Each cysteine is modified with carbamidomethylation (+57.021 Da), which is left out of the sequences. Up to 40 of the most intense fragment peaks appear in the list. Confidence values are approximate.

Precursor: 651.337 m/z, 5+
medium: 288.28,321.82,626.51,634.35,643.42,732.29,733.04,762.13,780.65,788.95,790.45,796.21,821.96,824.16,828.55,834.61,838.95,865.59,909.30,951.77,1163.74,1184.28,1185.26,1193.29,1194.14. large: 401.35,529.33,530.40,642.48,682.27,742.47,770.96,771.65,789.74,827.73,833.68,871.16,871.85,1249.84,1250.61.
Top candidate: TAFDEAIAQLDAGKEDDYKDSTLILQLLR
Confidence in the match: 90%
Monoisotopic mass: 3251.6562 Da
Explained intensity: 44%
What each peak is: 288.28 -> y2 | 321.82 -> y5++ | 401.35 -> y3 | 529.33 -> y4 | 530.40 -> y4 M+1 | 642.48 -> y5 | 643.42 -> y5 M+1 | 762.13 -> b21+++ | 789.74 -> y13++ | 833.68 -> b23+++ | 871.16 -> b24+++ | 951.77 -> y8-H2O or b26+++ | 1184.28 -> b22-H2O++ | 1193.29 -> b22++ | 1249.84 -> b23++

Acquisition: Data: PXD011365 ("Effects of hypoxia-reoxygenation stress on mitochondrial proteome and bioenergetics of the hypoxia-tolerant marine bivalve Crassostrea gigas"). The sample under study is from Magallana gigas. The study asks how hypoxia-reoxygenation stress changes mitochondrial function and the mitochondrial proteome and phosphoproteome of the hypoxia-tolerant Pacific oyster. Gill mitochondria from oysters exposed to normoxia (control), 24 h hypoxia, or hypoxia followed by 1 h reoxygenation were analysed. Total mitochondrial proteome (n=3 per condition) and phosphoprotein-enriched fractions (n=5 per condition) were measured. Recorded for this sample: material: gill mitochondria; extract: phosphoprotein-enriched mitochondrial proteins. The protease used was trypsin. Fragment masses are of low resolution, good to about 0.5 m/z.